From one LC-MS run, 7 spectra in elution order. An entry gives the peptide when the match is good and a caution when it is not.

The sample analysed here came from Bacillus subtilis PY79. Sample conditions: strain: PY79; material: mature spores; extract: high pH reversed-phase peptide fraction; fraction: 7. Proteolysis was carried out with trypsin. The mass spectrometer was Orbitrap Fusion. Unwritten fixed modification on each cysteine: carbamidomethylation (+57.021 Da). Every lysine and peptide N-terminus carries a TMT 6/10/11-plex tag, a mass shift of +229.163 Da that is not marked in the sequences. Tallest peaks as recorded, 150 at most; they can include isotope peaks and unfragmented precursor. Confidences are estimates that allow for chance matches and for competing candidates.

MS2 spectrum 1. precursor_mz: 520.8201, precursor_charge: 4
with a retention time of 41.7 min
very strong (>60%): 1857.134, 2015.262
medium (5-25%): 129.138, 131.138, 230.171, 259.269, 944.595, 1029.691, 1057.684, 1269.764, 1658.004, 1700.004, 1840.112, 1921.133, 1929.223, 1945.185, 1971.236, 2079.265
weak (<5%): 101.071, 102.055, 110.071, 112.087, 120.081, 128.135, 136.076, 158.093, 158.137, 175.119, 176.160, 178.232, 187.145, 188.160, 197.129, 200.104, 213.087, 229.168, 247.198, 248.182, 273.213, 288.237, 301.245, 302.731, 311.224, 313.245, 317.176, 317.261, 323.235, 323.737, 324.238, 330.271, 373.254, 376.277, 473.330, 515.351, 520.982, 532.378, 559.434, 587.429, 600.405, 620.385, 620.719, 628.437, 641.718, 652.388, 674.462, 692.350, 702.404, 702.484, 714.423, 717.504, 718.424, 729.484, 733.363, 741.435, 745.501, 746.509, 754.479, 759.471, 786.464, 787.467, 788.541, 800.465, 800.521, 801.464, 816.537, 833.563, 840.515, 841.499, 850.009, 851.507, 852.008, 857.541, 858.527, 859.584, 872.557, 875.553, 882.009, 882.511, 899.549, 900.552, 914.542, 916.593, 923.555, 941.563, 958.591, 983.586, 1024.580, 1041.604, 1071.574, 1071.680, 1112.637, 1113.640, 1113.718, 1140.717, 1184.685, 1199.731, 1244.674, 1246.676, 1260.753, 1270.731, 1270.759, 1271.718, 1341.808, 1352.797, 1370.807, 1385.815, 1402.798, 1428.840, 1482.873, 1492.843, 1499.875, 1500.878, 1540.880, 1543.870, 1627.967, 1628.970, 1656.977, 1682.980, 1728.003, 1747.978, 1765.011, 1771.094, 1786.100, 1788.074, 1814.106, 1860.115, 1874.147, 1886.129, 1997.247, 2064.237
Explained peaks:
m/z 101.071: imm(Q)
m/z 102.055: imm(E)
m/z 112.087: imm(R-NH3)
m/z 128.135: reporter
m/z 129.138: reporter
m/z 131.138: reporter
m/z 230.171: whole tag
m/z 323.235: y3^2+
m/z 323.737: y3^2+ M+1
m/z 324.238: y3^2+ M+2
m/z 373.254: b3^2+
m/z 376.277: y1
m/z 515.351: y2-NH3
m/z 532.378: y2
m/z 559.434: a1
m/z 587.429: b1
m/z 628.437: y3-NH3
m/z 674.462: b2
m/z 717.504: a3
m/z 729.484: y4-NH3
m/z 745.501: b3
m/z 746.509: y4
m/z 788.541: a4
m/z 816.537: b4
m/z 857.541: y5-H2O
m/z 858.527: y5-NH3
m/z 875.553: y5
m/z 944.595: b5
m/z 958.591: y6-CH4SO
m/z 1029.691: a6
m/z 1057.684: b6
m/z 1071.680: y7-CH4SO
m/z 1140.717: b7-CH4SO
m/z 1199.731: y8-CH4SO
m/z 1269.764: b8-CH4SO
m/z 1270.759: b8-CH4SO M+1
m/z 1341.808: y10-CH4SO
m/z 1370.807: b9-CH4SO
m/z 1428.840: y11-CH4SO
m/z 1492.843: y11
m/z 2079.265: prec
Putative peptide: KSAAQLM[Oxidation]ETIRK with an M+1 precursor
Est. probability: 90%
Explained intensity: 27% | Backbone bonds with an ion: 11 of 11 | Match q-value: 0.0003

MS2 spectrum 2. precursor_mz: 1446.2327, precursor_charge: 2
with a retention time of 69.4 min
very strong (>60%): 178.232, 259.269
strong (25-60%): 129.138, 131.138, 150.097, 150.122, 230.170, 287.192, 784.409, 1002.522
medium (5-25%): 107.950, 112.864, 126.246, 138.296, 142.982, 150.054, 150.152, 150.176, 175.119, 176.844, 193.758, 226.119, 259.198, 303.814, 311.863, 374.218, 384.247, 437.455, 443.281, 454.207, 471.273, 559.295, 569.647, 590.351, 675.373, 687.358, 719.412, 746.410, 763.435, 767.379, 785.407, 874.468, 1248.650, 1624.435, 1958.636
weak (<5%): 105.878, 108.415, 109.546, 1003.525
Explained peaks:
m/z 129.138: reporter
m/z 131.138: reporter
m/z 175.119: y1
m/z 230.170: whole tag
m/z 259.198: a1
m/z 287.192: b1
m/z 374.218: y4
m/z 384.247: b2
m/z 443.281: a3
m/z 471.273: b3
m/z 559.295: y6
m/z 675.373: b5
m/z 687.358: y7
m/z 746.410: b6
m/z 767.379: y8-NH3
m/z 784.409: y8
m/z 785.407: y8 M+1
m/z 874.468: b7
m/z 1002.522: b8
m/z 1003.525: b8 M+1
Putative peptide: GPSFGAQQQGFQQAGQFLPQANAGAR with an M+1 precursor
Est. probability: 85%
Other contenders: anything else (prob. 15%)
Explained intensity: 45% | Backbone bonds with an ion: 12 of 25 | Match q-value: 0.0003

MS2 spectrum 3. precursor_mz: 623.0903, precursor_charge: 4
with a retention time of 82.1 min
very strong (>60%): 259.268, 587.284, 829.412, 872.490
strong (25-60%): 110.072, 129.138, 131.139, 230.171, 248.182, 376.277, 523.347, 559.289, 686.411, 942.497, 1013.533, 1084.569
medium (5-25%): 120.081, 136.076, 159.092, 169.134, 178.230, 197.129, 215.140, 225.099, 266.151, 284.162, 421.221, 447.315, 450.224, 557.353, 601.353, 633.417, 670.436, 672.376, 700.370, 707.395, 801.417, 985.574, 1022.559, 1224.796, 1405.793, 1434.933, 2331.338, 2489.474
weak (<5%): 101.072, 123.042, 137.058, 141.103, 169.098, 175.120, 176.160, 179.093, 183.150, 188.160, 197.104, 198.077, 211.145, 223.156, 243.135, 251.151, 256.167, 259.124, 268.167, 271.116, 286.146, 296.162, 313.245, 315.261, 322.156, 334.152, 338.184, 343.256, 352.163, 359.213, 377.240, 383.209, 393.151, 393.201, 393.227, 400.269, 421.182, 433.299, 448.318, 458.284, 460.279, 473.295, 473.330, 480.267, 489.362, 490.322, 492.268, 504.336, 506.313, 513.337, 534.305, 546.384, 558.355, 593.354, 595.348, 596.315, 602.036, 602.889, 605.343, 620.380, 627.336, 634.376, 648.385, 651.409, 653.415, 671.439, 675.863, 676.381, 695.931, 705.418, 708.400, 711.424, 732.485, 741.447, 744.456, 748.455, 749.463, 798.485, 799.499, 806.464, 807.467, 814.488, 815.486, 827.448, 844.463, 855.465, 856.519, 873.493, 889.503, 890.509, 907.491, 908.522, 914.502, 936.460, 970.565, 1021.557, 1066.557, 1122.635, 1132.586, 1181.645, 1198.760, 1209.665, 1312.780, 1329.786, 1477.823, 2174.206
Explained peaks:
m/z 110.072: imm(H)
m/z 120.081: imm(F)
m/z 129.138: reporter
m/z 131.139: reporter
m/z 136.076: imm(Y)
m/z 141.103: internal AP-CO
m/z 159.092: imm(W)
m/z 169.098: internal AP
m/z 169.134: internal PV-CO
m/z 197.104: internal SH-CO
m/z 197.129: internal PV
m/z 215.140: internal IE-CO
m/z 223.156: internal HI-CO
m/z 225.099: internal SH
m/z 230.171: whole tag
m/z 243.135: internal IE
m/z 251.151: internal HI
m/z 256.167: internal LAA
m/z 266.151: internal PVS-H2O
m/z 268.167: internal APV
m/z 284.162: internal PVS
m/z 338.184: internal SHI
m/z 376.277: y1
m/z 393.201: b1
m/z 421.221: internal PVSH
m/z 450.224: b2
m/z 523.347: y2
m/z 534.305: internal PVSHI
m/z 559.289: a3
m/z 587.284: b3
m/z 605.343: y7^2+
m/z 672.376: a4
m/z 686.411: y3
m/z 700.370: b4
m/z 801.417: a5
m/z 829.412: b5
m/z 855.465: y4-NH3
m/z 872.490: y4
m/z 873.493: y4 M+1
m/z 914.502: a6
m/z 942.497: b6
m/z 985.574: y5
m/z 1013.533: b7
m/z 1066.557: b8-H2O
m/z 1084.569: b8
m/z 1122.635: y6
m/z 1209.665: y7
m/z 1405.793: y9
Putative peptide: M[Dioxidation]GHIELAAPVSHIWYFK
Est. probability: 85%
Other contenders: anything else (prob. 15%)
Precursor mass error: -0.9 ppm | Explained intensity: 66% | Backbone bonds with an ion: 15 of 16 | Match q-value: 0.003

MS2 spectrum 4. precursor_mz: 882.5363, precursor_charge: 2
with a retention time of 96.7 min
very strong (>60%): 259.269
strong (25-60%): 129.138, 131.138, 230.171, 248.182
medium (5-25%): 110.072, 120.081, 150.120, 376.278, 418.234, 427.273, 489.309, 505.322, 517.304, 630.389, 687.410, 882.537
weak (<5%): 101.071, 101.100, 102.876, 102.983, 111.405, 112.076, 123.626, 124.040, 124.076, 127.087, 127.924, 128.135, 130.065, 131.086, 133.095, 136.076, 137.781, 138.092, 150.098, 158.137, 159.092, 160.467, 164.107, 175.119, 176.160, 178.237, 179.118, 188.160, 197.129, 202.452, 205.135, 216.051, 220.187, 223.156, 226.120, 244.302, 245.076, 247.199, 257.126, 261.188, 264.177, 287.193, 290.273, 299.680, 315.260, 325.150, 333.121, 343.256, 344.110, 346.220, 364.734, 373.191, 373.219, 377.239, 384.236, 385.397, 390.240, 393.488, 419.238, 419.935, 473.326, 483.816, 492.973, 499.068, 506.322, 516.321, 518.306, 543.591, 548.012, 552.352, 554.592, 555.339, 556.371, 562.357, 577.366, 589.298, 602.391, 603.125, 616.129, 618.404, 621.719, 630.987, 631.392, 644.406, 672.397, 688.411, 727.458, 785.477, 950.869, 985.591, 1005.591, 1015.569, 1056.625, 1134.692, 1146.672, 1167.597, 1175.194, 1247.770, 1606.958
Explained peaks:
m/z 120.081: imm(F)
m/z 128.135: reporter
m/z 129.138: reporter
m/z 131.138: reporter
m/z 230.171: whole tag
m/z 287.193: b1
m/z 376.278: y1
m/z 390.240: a2
m/z 418.234: b2
m/z 419.238: b2 M+1
m/z 489.309: a3
m/z 505.322: y2
m/z 506.322: y2 M+1
m/z 517.304: b3
m/z 518.306: b3 M+1
m/z 602.391: a4
m/z 618.404: y3
m/z 630.389: b4
m/z 631.392: b4 M+1
m/z 687.410: b5
m/z 688.411: b5 M+1
Putative peptide: GMVIGPTFLLEK with an M+1 precursor
Est. probability: 99%
Explained intensity: 36% | Backbone bonds with an ion: 8 of 11 | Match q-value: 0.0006

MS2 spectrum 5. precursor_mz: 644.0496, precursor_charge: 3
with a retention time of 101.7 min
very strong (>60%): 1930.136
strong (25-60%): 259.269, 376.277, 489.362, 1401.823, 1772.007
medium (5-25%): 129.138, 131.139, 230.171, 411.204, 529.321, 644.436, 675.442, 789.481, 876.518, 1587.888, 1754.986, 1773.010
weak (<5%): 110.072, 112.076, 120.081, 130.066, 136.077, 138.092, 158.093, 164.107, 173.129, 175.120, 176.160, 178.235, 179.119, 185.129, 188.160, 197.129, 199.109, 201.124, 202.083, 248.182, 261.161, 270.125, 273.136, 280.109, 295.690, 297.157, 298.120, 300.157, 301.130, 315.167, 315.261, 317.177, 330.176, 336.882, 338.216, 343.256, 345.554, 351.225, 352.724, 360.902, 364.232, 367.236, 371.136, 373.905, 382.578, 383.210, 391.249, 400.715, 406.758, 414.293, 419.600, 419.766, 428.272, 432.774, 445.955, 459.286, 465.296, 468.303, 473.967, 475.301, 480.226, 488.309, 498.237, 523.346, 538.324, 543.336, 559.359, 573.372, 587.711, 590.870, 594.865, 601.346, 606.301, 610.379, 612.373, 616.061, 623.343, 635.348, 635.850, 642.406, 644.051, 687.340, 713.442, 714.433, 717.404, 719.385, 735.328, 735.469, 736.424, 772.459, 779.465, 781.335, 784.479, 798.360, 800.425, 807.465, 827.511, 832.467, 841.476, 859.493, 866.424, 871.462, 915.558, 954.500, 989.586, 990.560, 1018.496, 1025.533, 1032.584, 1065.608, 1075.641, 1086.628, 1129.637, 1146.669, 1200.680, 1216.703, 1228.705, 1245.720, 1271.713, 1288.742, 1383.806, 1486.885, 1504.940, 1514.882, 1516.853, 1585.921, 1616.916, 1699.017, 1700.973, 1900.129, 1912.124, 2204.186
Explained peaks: nothing assigned
Putative peptide: unknown

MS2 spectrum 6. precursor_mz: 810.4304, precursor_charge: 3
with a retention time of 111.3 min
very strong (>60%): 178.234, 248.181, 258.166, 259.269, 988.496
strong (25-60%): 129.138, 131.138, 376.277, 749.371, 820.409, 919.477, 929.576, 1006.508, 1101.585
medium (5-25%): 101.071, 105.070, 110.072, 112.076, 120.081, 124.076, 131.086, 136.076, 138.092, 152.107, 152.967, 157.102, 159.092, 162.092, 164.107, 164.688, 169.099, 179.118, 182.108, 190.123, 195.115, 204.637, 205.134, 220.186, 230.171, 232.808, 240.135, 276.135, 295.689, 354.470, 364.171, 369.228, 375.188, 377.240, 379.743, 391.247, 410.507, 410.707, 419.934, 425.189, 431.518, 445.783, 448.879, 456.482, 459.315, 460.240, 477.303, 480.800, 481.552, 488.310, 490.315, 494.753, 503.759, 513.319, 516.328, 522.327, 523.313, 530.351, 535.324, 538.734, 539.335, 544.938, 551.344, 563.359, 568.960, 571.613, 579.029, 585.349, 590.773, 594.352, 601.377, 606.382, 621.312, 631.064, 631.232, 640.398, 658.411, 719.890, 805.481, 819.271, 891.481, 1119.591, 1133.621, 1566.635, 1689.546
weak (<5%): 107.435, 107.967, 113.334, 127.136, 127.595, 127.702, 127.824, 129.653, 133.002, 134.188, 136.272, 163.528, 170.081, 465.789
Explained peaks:
m/z 101.071: imm(Q)
m/z 120.081: imm(F)
m/z 127.136: reporter
m/z 129.138: reporter
m/z 131.138: reporter
m/z 230.171: whole tag
m/z 376.277: y1
m/z 459.315: y2-CH4SO
m/z 523.313: y2
m/z 530.351: y3-CH4SO
m/z 594.352: y3
m/z 621.312: b3
m/z 658.411: y4-CH4SO
m/z 749.371: b4
m/z 805.481: y5-CH4SO
m/z 820.409: b5
m/z 891.481: a6
m/z 919.477: b6
m/z 988.496: b7-H2O
m/z 1006.508: b7
m/z 1101.585: b8-H2O
m/z 1119.591: b8
m/z 1133.621: y8-CH4SO
Putative peptide: N[Deamidated]FEQAVSIIAEQFQAM[Oxidation]K
Est. probability: 98%
Precursor mass error: -0.8 ppm | Explained intensity: 35% | Backbone bonds with an ion: 9 of 16 | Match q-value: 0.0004

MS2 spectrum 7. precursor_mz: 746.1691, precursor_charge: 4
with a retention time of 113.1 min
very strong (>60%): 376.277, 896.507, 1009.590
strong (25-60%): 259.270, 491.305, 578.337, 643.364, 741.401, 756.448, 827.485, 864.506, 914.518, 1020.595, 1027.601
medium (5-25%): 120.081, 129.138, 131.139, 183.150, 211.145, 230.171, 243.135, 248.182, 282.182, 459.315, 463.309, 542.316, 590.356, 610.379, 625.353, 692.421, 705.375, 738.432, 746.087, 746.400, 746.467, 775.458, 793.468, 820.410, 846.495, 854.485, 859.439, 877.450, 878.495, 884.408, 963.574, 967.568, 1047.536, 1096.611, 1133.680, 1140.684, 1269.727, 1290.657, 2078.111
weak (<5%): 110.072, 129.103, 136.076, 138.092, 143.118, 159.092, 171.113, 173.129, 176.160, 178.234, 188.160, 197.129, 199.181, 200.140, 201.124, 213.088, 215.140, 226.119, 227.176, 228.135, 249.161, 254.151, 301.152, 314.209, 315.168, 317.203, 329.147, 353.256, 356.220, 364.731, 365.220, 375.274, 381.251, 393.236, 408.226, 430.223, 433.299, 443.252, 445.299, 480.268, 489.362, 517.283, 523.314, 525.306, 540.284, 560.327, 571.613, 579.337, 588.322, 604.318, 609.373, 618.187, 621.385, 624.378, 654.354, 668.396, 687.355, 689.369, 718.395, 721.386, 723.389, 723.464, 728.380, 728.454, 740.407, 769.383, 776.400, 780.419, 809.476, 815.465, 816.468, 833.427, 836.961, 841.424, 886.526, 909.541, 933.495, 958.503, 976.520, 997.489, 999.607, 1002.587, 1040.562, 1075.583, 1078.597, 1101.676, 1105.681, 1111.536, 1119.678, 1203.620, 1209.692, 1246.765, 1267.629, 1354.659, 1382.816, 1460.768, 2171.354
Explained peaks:
m/z 129.138: reporter
m/z 131.139: reporter
m/z 136.076: imm(Y)
m/z 228.135: internal AVG
m/z 230.171: whole tag
m/z 282.182: internal PIA
m/z 314.209: internal VLT
m/z 315.168: internal AVSG
m/z 376.277: y1
m/z 381.251: internal GLLP
m/z 393.236: b1
m/z 459.315: y2-CH4SO
m/z 480.268: b2
m/z 523.314: y2
m/z 525.306: internal PIAVSG
m/z 590.356: y3-CH4SO
m/z 654.354: y3
m/z 692.421: b4
m/z 769.383: y4
m/z 775.458: b5-H2O
m/z 793.468: b5
m/z 820.410: y5-CH4SO
m/z 846.495: b6-H2O
m/z 859.439: y14-NH3^2+
m/z 864.506: b6
m/z 884.408: y5
m/z 933.495: y6-CH4SO
m/z 963.574: b7
m/z 997.489: y6
m/z 1002.587: b8-H2O
m/z 1020.595: b8
m/z 1047.536: y7-CH4SO
m/z 1105.681: a9
m/z 1111.536: y7
m/z 1133.680: b9
m/z 1203.620: y9-CH4SO
m/z 1246.765: b10
m/z 1267.629: y9
m/z 1290.657: y10-CH4SO
m/z 1354.659: y10
m/z 1460.768: y12-CH4SO
Putative peptide: YSVLTAVGLLPIAVSGVNIDDMM[Oxidation]K with an M+1 precursor
Est. probability: 95%
Explained intensity: 30% | Backbone bonds with an ion: 18 of 23 | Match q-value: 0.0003